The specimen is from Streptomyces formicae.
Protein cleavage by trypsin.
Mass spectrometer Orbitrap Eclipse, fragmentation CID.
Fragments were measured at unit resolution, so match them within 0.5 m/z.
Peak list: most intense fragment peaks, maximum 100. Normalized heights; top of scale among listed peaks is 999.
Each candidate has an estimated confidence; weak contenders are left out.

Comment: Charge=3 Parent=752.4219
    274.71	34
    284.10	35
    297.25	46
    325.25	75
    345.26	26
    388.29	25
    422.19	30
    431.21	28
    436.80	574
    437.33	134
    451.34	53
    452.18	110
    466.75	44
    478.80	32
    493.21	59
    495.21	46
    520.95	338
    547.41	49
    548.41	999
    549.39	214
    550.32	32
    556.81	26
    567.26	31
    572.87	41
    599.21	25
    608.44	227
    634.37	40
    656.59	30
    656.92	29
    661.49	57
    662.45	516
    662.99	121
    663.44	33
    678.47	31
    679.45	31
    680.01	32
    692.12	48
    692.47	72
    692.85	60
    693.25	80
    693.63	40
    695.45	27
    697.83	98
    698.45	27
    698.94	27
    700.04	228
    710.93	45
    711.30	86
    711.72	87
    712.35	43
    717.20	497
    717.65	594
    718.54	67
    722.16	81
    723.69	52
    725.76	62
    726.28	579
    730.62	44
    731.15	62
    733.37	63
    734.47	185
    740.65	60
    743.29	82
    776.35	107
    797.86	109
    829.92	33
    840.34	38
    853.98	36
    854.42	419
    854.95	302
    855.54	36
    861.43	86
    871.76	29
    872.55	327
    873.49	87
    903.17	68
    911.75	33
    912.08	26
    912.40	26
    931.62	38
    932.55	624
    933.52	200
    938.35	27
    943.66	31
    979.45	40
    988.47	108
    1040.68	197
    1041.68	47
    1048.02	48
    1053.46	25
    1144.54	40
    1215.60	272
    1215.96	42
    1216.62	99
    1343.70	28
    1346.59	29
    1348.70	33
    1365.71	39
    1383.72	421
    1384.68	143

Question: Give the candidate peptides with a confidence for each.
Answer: [+304.2071]-TGETPAAPDAPAPGGLPK[+304.2071], 0.99

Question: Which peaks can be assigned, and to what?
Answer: y2 548.41, b7 932.55, y6(2+) 436.80, y11(2+) 662.45, b12 1383.72, b16(2+) 854.42, y8(2+) 520.95, y6 872.55, b10 1215.60, b10(2+) 608.44, y2 M+1 549.39, b7 M+1 933.52, y8 1040.68, b12 M+1 1384.68, b15(2+) 797.86, y12(2+) 697.83, y6 M+1 873.49, b6 861.43, b4 693.25, b12(2+) 692.47, y3 661.49, y1 451.34, y8 M+1 1041.68, b9(2+) 572.87, b9 1144.54, b12-H2O 1365.71, y7 943.66, b11(2+) 656.92

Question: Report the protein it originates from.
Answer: histidine kinase (KY5_3591, A0A291QA92), residues 427 to 444.

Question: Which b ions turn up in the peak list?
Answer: b4, b6, b7, b9, b10, b11, b12, b15 and b16.